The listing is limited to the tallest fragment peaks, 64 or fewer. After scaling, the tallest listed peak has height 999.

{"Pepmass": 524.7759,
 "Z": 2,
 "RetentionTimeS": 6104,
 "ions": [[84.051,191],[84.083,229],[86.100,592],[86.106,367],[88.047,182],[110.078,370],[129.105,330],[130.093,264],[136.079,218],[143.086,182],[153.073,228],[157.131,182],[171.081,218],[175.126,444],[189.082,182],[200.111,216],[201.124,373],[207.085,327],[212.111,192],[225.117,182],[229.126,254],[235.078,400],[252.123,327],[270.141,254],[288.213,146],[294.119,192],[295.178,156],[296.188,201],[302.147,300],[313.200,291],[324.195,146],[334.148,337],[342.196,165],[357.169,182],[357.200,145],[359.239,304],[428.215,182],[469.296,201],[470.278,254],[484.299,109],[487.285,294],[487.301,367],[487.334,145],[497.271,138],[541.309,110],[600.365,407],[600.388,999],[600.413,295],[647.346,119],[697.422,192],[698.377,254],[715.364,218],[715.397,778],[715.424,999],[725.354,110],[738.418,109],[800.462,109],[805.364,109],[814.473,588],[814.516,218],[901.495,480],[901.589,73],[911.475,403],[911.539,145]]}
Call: M(ox)SVDIQALR
Match confidence: confident
Calculated monoisotopic mass: 1047.5383 Da | Mass error: -1.0 ppm | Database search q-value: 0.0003 | Observed mass: 1047.537 Da | Stretches of unproven order: A7-R9
Labelled peaks: 600.39: y5; 715.40: y6; 814.47: y7; 901.50: y8; 235.08: b2; 487.30: y4; 334.15: b3; 359.24: y3; 470.28: y4-NH3; 698.38: y6-NH3; 428.22: int(DIQA)

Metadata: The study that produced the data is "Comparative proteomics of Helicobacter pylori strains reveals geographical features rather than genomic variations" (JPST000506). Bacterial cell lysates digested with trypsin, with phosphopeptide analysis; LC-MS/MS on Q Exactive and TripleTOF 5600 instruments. The sample: organism: Helicobacter pylori. Protease used: trypsin.